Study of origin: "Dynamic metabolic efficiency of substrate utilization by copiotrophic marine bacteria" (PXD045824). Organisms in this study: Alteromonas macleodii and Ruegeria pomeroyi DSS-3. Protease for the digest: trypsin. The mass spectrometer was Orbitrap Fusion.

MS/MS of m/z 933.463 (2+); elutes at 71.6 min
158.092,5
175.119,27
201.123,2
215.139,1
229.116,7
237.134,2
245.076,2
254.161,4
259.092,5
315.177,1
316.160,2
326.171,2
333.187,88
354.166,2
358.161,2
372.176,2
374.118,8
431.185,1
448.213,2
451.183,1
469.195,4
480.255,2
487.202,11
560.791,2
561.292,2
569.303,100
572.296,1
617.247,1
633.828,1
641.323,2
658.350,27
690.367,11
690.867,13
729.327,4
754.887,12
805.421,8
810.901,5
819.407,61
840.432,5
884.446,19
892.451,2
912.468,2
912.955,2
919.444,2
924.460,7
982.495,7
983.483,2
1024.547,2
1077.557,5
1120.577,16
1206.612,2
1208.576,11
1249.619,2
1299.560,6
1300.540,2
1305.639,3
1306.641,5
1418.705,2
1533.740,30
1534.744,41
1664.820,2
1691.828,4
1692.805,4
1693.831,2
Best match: LDEELEPRPEPLDSAR, 0.99
Modifications: none | Elemental formula: C79H128N22O30 | Calculated mass: 1864.9167 Da | Cleavages seen: 11 of 15 | Protein: PpiC domain-containing protein (SPO2145, Q5LRI3) | Protein's organism: Ruegeria pomeroyi | Observed mass: 1864.911 Da | Order not shown by the fragments: L1-D2, P7-R8, P9-E10, S14-A15
Assignments: y1-NH3 at 158.092; y1 at 175.119; a2 at 201.123; b2 at 229.116; internal DE at 245.076; internal PR at 254.161; internal EE at 259.092; y3-H2O at 315.177; y3-NH3 at 316.160; internal PLD at 326.171; y3 at 333.187; internal EEL-H2O at 354.166; b3 at 358.161; internal EEL at 372.176; internal DEE at 374.118; y4-NH3 at 431.185; y4 at 448.213; b4-H2O at 469.195; internal EPRP at 480.255; b4 at 487.202; y10-NH3++ at 560.791; y5 at 561.292; y10++ at 569.303; y11++ at 633.828; y6-NH3 at 641.323; y6 at 658.350; y12++ at 690.367; y12++ 13C at 690.867; b6 at 729.327; y13++ at 754.887; y14++ at 819.407; y8 at 884.446; prec-H2O++ at 924.460; y10-NH3 at 1120.577; b10 at 1208.576; y11-NH3 at 1249.619; b11 at 1305.639; b11 13C at 1306.641; b12 at 1418.705; b13 at 1533.740; b13 13C at 1534.744